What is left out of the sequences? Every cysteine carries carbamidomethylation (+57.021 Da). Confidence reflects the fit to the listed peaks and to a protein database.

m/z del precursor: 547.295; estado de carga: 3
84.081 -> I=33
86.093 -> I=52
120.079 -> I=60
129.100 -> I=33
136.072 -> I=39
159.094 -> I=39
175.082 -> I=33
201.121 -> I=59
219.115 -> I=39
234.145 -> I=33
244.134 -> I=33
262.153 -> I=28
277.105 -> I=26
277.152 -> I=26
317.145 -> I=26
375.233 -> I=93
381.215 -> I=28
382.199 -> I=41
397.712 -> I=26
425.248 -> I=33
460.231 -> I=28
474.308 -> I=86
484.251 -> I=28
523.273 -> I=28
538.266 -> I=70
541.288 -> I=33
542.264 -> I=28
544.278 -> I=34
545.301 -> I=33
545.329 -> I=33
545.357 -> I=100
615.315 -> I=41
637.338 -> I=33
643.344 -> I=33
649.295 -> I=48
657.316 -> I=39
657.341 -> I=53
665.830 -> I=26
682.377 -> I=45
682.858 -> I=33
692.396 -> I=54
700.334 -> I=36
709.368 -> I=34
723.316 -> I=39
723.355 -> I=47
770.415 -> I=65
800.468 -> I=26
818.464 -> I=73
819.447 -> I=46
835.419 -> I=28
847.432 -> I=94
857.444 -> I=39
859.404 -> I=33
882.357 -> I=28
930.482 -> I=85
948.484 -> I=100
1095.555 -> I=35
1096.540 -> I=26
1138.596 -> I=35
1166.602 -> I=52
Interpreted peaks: 120.08 [imm(F)]; 262.15 [y2]; 277.15 [b2]; 375.23 [y3]; 474.31 [y4]; 541.29 [precursor-H2O³⁺]; 682.38 [y12²⁺]; 692.40 [y6]; 819.45 [a7]; 847.43 [b7]; 930.48 [b8-H2O]; 948.48 [b8]; 1095.56 [b9]; 1138.60 [a10]; 1166.60 [b10]
Assignment: YILRGDETFAVLSR
Match confidence: very high, 99%
Alternatives: none found
Modifications: none; Calculated mass: 1638.8730 Da; Bonds covered: 7 of 13; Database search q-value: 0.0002; Species: Homo sapiens; Stretches of unproven order: Y1-I2, L3-E7, S13-R14

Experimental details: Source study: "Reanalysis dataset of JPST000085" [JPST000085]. The sample under study is from Homo sapiens. Experimental condition: strain: 585A1 induced pluripotent stem cell line; material: cells. Proteolytic enzyme: trypsin. The spectra were recorded on TripleTOF 5600.